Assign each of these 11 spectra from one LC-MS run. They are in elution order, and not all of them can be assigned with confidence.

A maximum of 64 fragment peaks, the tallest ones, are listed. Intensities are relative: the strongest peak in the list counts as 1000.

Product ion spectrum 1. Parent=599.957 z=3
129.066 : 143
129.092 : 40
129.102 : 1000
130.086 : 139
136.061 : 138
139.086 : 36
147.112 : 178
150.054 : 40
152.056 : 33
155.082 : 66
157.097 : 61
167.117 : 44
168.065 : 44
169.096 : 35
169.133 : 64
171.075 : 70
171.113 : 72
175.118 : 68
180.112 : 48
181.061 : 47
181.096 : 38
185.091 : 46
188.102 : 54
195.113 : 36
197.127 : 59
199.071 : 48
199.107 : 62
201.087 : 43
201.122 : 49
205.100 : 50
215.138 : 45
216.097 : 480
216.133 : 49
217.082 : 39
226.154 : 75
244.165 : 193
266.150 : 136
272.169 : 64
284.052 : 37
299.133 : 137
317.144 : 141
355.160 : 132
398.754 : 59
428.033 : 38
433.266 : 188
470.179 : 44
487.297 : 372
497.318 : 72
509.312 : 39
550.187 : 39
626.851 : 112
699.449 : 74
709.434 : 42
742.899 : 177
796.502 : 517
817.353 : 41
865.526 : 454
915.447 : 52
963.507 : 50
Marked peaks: y1 = 147.112 | y2 = 244.165 | y4 = 487.297 | y6 = 699.449 | y7 = 796.502 | y7 2+ = 398.754 | y8 = 963.507 | b2 = 216.097 | b3 = 317.144 | y1-H2O = 129.102 | y1-NH3 = 130.086 | y2-H2O = 226.154 | y8-H3PO4 = 865.526 | y8-H3PO4 2+ = 433.266 | y9-H3PO4 2+ = 497.318 | y12-H3PO4 2+ = 626.851 | y14-H3PO4 2+ = 742.899 | b2-NH3 = 199.071 | b3-H2O = 299.133 | b8-H2O = 817.353 | a2 = 188.102 | PV-CO internal = 169.133 | PV internal = 197.127 | IS internal = 201.122 | SK internal = 216.133
ID: TNTMN(deam)GSKS(ph)PVISRPK
How sure: fairly confident

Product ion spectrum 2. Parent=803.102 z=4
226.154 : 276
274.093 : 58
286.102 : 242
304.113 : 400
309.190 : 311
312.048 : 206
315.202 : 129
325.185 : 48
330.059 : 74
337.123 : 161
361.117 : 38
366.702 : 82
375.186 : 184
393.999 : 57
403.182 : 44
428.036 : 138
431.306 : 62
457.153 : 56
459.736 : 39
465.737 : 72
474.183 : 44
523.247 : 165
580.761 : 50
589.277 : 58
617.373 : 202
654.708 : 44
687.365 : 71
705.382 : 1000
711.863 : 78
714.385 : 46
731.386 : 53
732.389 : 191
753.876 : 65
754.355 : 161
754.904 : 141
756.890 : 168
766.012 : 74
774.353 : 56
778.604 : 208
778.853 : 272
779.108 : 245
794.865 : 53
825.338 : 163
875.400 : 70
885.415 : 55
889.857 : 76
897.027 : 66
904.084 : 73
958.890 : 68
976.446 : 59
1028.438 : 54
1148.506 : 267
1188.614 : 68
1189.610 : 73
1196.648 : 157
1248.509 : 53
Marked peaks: y3 = 431.306 | y5 = 617.373 | y5 2+ = 309.190 | y6 = 732.389 | y6 2+ = 366.702 | y8 = 1028.438 | b3 = 304.113 | b4 = 403.182 | b12 = 1196.648 | b18 2+ = 976.446 | y6-H2O = 714.385 | y8-H3PO4 2+ = 465.737 | y9-H3PO4 2+ = 523.247 | y10-H3PO4 2+ = 580.761 | y14-H3PO4 2+ = 825.338 | y15-H3PO4 2+ = 889.857 | y20-H3PO4 2+ = 1148.506 | b3-H2O = 286.102 | a4 = 375.186 | precursor-H3PO4 4+ = 778.604 | EC(cam)A internal = 361.117 | precursor-H3PO4 4+ 13C = 778.853 | precursor-H3PO4 4+ 13C2 = 779.108
ID: TSDVSTPKPAVIHEC(cam)AEEDDS(ph)EN(deam)GEKKR
How sure: fairly confident

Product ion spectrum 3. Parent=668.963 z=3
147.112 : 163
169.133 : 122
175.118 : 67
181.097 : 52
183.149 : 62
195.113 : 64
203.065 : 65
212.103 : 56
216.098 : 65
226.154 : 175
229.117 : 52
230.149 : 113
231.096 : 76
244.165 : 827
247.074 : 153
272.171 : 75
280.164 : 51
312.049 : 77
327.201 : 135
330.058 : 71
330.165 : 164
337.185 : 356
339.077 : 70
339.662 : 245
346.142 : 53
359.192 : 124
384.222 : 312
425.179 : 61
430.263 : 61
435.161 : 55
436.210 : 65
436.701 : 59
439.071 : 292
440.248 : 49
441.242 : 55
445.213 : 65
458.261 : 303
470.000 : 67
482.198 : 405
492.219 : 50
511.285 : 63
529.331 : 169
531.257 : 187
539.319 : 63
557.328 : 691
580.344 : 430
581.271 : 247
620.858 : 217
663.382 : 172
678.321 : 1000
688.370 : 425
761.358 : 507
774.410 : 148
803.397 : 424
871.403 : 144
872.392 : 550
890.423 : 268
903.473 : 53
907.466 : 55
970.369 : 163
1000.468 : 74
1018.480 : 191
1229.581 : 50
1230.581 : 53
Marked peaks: y1 = 147.112 | y2 = 244.165 | y3 = 425.179 | y4 = 482.198 | y5 = 581.271 | y6 = 678.321 | y6 2+ = 339.662 | b2 = 230.149 | b3 = 359.192 | b4 = 458.261 | b5 = 557.328 | b6 = 688.370 | y2-H2O = 226.154 | y3-H3PO4 = 327.201 | y4-H3PO4 = 384.222 | y6-H3PO4 = 580.344 | y7-H3PO4 = 761.358 | y8-NH3 = 970.369 | y8-H3PO4 2+ = 445.213 | b4-H2O = 440.248 | b5-H2O = 539.319 | b9-NH3 = 1000.468 | a4 = 430.263 | a5 = 529.331 | SQ internal = 216.098 | EV internal = 229.117 | TE internal = 231.096 | TEV internal = 330.165 | T(ph)PVG internal = 435.161
ID: KTEVVMNSQQT(ph)PVGT(ph)PK with an M+1 precursor
How sure: tentative
Close rivals: KTEVVMN(deam)S(ph)QQTPVGT(ph)PK (tentative)

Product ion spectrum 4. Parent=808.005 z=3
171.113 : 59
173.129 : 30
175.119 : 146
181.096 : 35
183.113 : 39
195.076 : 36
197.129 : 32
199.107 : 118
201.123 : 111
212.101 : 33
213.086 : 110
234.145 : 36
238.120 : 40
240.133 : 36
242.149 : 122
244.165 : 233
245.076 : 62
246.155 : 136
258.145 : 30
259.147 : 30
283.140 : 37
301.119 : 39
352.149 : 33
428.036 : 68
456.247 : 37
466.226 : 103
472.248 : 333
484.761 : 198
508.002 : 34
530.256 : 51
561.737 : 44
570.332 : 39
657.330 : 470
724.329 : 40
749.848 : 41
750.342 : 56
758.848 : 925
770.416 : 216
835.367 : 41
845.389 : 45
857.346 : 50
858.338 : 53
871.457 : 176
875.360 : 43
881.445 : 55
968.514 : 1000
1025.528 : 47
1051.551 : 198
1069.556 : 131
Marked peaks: y1 = 175.119 | y2 = 246.155 | y4 = 472.248 | y6 = 657.330 | y7 = 770.416 | y8 = 871.457 | y9 = 968.514 | y9 2+ = 484.761 | y10 = 1069.556 | y10-H2O = 1051.551 | LG internal = 171.113 | TP-H2O internal = 181.096 | PV internal = 197.129 | TP internal = 199.107 | PGQ internal = 283.140
ID: SS(ph)PVNNHSS(ph)PGQTPTLGQPEAR with an M+1 precursor
How sure: tentative
Close rivals: S(ph)SPVNNHSS(ph)PGQTPTLGQPEAR with an M+1 precursor (doubtful); SS(ph)PVNNHS(ph)SPGQTPTLGQPEAR with an M+1 precursor (doubtful); S(ph)S(ph)PVN(deam)NHSSPGQTPTLGQPEAR (doubtful)

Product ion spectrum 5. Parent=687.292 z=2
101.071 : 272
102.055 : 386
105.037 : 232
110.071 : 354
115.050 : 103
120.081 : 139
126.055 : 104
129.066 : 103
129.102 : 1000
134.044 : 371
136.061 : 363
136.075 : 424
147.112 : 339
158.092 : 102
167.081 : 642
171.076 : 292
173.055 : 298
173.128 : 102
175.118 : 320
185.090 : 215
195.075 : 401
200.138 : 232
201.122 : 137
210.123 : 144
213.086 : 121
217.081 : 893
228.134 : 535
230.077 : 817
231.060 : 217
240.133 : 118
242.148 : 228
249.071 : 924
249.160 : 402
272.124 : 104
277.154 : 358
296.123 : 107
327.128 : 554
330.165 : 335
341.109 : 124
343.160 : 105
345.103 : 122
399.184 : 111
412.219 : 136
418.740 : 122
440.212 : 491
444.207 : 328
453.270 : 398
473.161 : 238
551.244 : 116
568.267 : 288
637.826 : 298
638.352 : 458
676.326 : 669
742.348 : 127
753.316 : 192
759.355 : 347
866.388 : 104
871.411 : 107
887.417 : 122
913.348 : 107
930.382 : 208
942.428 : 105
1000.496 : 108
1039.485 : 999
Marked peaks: y1 = 134.044 | y2 = 249.071 | y9 = 930.382 | b2 = 217.081 | b3 = 330.165 | b4 = 444.207 | y2-H2O = 231.060 | y4-H2O = 345.103 | y5-H2O = 473.161 | y9-NH3 = 913.348 | b8-NH3 = 866.388 | GGD internal = 230.077 | NPD internal = 327.128 | DLN internal = 343.160 | DLNP internal = 440.212 | PDNLQ internal = 568.267 | Q immonium = 101.071
ID: TDLNPDNLQGGDD
How sure: fairly confident

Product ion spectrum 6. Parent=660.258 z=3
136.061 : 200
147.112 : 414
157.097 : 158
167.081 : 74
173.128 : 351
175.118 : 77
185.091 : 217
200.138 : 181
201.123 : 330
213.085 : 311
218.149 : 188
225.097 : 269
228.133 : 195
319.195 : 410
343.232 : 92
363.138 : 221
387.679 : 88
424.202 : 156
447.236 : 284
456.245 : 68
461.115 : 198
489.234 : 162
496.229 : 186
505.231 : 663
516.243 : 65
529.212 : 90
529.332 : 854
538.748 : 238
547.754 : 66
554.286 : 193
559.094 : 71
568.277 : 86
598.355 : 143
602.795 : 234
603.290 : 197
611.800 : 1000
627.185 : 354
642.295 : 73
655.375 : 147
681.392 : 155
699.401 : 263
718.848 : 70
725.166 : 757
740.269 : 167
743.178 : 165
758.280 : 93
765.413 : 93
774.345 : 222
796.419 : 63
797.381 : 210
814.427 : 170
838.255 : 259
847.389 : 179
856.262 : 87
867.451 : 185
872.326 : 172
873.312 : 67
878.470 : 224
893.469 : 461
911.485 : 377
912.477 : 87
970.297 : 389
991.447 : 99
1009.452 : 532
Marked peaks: y1 = 147.112 | y2 = 218.149 | y3 = 319.195 | y5 = 529.332 | y7 = 797.381 | y9 = 1009.452 | y9 2+ = 505.231 | b2 = 225.097 | b4 = 559.094 | b6 = 743.178 | b7 = 856.262 | b8 = 970.297 | y2-H2O = 200.138 | y2-NH3 = 201.123 | y6-H3PO4 = 598.355 | y7-H3PO4 = 699.401 | y8-H3PO4 = 814.427 | y9-H3PO4 = 911.485 | y9-H2O = 991.447 | y9-H3PO4 2+ = 456.245 | y9-H2O 2+ = 496.229 | b4-H3PO4 = 461.115 | b6-H2O = 725.166 | b7-H3PO4 = 758.280 | b7-H2O = 838.255 | b8-H3PO4 = 872.326 | PS-CO internal = 157.097 | PS-H2O internal = 167.081 | PS internal = 185.091 | PD internal = 213.085 | LN internal = 228.133
ID: SHS(ph)S(ph)PSLNPDTS(ph)PITAK
How sure: fairly confident

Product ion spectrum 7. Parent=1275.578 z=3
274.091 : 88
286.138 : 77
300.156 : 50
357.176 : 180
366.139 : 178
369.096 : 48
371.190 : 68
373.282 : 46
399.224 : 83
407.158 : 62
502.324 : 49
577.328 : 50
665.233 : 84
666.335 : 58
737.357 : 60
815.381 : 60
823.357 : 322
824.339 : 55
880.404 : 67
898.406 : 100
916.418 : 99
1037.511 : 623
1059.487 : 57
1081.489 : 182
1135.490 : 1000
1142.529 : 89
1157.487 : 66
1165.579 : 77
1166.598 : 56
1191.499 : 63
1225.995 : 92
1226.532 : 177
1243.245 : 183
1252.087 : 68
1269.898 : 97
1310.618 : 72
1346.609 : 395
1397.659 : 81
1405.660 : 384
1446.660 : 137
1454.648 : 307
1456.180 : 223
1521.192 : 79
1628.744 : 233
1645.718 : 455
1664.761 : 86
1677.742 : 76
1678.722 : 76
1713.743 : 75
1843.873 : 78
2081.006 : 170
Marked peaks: y6 = 737.357 | y9 = 1081.489 | y11 = 1346.609 | y14 = 1645.718 | y14 2+ = 823.357 | y21 2+ = 1191.499 | y26 2+ = 1454.648 | y30 2+ = 1677.742 | b4 = 399.224 | b8 = 815.381 | b9 = 916.418 | b18 = 1843.873 | y21-H3PO4 2+ = 1142.529 | y26-H3PO4 2+ = 1405.660 | y27-H3PO4 2+ = 1456.180 | y30-H3PO4 2+ = 1628.744 | b9-H2O = 898.406 | b21-H3PO4 = 2081.006 | b32-NH3 2+ = 1678.722 | GVE internal = 286.138 | VEA internal = 300.156 | GVEA internal = 357.176
ID: IGVEASEETPQTSLSSARPGT(ph)PSDHQSQEASQFER with an M+1 precursor
How sure: tentative
Close rivals: IGVEASEETPQTSLS(ph)SARPGTPSDHQSQEASQFER with an M+1 precursor (doubtful); IGVEASEETPQTSLSS(ph)ARPGTPSDHQSQEASQFER with an M+1 precursor (doubtful)

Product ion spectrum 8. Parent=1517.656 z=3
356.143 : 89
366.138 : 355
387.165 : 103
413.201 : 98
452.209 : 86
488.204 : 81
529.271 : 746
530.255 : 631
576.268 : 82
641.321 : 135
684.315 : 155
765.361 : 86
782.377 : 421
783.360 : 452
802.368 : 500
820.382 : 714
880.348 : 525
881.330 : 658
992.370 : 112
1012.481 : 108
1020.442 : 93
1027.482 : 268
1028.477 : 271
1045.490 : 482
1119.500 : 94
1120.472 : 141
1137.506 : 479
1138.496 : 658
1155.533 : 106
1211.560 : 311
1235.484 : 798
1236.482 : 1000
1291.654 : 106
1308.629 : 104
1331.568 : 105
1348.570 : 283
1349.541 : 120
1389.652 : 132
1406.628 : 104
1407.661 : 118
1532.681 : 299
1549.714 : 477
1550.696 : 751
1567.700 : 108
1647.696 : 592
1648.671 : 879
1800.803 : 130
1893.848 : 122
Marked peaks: y4 = 529.271 | y7 = 880.348 | y10 = 1235.484 | y11 = 1348.570 | y14 = 1647.696 | b7 = 820.382 | b9 = 1045.490 | b20 2+ = 1120.472 | y7-H3PO4 = 782.377 | y8-NH3 = 992.370 | y10-H3PO4 = 1137.506 | y14-H3PO4 = 1549.714 | b3-H2O = 387.165 | b4-H2O = 488.204 | b7-H2O = 802.368 | b9-H2O = 1027.482 | b9-NH3 = 1028.477 | b11-H3PO4 = 1211.560 | b12-H3PO4 = 1308.629 | PEE internal = 356.143 | PSDL internal = 413.201 | EPQP internal = 452.209 | y10 13C = 1236.482
ID: EFQTGKEPQPS(ph)PPAQETGYSTLAQSYPSDLPEEPSS(ph)PQER with an M+1 precursor
How sure: tentative
Close rivals: EFQTGKEPQPSPPAQETGY(ph)STLAQSYPSDLPEEPSS(ph)PQER with an M+1 precursor (doubtful); EFQTGKEPQPS(ph)PPAQETGYSTLAQSYPSDLPEEPS(ph)SPQER with an M+1 precursor (doubtful); EFQTGKEPQPSPPAQETGYS(ph)TLAQSYPSDLPEEPSS(ph)PQER with an M+1 precursor (doubtful)

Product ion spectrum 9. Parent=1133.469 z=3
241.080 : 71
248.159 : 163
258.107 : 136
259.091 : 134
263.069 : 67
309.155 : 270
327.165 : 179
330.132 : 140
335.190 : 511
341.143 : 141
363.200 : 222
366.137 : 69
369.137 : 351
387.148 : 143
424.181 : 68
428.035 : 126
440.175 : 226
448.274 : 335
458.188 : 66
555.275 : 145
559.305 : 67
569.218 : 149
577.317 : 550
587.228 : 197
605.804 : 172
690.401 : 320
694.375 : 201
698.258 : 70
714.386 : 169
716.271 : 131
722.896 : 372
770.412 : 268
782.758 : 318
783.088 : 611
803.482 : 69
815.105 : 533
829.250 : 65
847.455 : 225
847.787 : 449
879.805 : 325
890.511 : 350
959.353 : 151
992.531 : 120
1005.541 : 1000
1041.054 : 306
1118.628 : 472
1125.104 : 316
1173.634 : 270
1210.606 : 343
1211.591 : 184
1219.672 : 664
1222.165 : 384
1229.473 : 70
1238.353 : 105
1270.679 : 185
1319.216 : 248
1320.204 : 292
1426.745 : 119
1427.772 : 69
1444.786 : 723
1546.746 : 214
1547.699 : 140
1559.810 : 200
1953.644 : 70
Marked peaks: y2 = 248.159 | y3 = 335.190 | y4 = 448.274 | y5 = 577.317 | y6 = 690.401 | y7 = 803.482 | y8 = 890.511 | y9 = 1005.541 | y10 = 1118.628 | y11 = 1219.672 | y13 = 1444.786 | y13 2+ = 722.896 | y14 = 1559.810 | b3 = 330.132 | b4 = 387.148 | b5 = 458.188 | b6 = 587.228 | b7 = 716.271 | b10 = 959.353 | y5-H2O = 559.305 | y13-NH3 = 1427.772 | y13-NH3 2+ = 714.386 | b4-H2O = 369.137 | b5-H2O = 440.175 | b6-H2O = 569.218 | b7-H2O = 698.258 | EE-H2O internal = 241.080 | AEG internal = 258.107 | EE internal = 259.091 | M(ox)D internal = 263.069 | PQT-H2O internal = 309.155 | PQT internal = 327.165 | DPQ internal = 341.143 | PQTID internal = 555.275
ID: EAEGAEEGGEEDDDEEM(ox)DPQTIDSLIELSTK with an M+1 precursor
How sure: confident

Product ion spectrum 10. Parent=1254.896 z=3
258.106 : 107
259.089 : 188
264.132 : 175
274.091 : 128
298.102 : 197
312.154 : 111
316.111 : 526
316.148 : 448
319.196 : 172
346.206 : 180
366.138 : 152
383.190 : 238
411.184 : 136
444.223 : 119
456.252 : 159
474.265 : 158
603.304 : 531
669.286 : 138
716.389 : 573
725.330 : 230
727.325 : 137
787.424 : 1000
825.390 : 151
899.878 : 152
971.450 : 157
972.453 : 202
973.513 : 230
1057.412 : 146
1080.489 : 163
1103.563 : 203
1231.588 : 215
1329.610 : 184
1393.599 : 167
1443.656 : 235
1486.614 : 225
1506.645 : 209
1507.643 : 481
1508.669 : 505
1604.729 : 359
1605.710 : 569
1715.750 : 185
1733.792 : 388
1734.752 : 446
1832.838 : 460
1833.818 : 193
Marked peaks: y3 = 346.206 | y4 = 474.265 | y5 = 603.304 | y6 = 716.389 | y7 = 787.424 | y9 = 973.513 | y14 = 1604.729 | y15 = 1733.792 | y16 = 1832.838 | b10 = 1057.412 | b14 = 1486.614 | y4-H2O = 456.252 | y15-H2O = 1715.750 | b17-NH3 2+ = 899.878 | b32-H2O 2+ = 1734.752 | EQ internal = 258.106 | EE internal = 259.089 | ESV internal = 316.148
ID: VTSRGSNS(ph)GMDSNIDLTIVEDEEEESVALEQAQK with an M+2 precursor
How sure: doubtful
Close rivals: VTSRGS(ph)NSGMDSNIDLTIVEDEEEESVALEQAQK with an M+2 precursor (doubtful); VTS(ph)RGSNSGMDSNIDLTIVEDEEEESVALEQAQK with an M+2 precursor (doubtful); VT(ph)SRGSNSGMDSNIDLTIVEDEEEESVALEQAQK with an M+2 precursor (doubtful)

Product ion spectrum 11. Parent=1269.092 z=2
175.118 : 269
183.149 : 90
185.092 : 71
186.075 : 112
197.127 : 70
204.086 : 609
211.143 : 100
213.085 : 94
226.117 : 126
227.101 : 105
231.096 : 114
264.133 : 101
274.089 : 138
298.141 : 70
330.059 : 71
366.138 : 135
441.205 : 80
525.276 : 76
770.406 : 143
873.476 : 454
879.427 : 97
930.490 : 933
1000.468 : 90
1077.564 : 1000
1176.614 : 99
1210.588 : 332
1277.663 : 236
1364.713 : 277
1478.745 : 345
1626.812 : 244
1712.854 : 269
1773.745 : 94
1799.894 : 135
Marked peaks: y1 = 175.118 | y8 = 873.476 | y9 = 930.490 | y10 = 1077.564 | y13 = 1364.713 | y14 = 1478.745 | y16 = 1712.854 | y17 = 1799.894 | b6-H3PO4 = 441.205 | PS internal = 185.092
ID: GSGLGS(ph)PTSSFNSTVFGPSSLNSLR with an M+1 precursor
How sure: leaning
Close rivals: GS(ph)GLGSPTSSFNSTVFGPSSLNSLR with an M+1 precursor (doubtful)

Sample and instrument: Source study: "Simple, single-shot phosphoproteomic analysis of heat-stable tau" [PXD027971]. The study covers Macaca mulatta and Rattus norvegicus. Experimental condition: material: dorsolateral prefrontal cortex; time: 7 years of age; age group: young; extract: heat-stable fraction, TiO2 phosphopeptide enrichment. Peptides were generated by digestion with trypsin. Measurements were performed with Q Exactive as the instrument.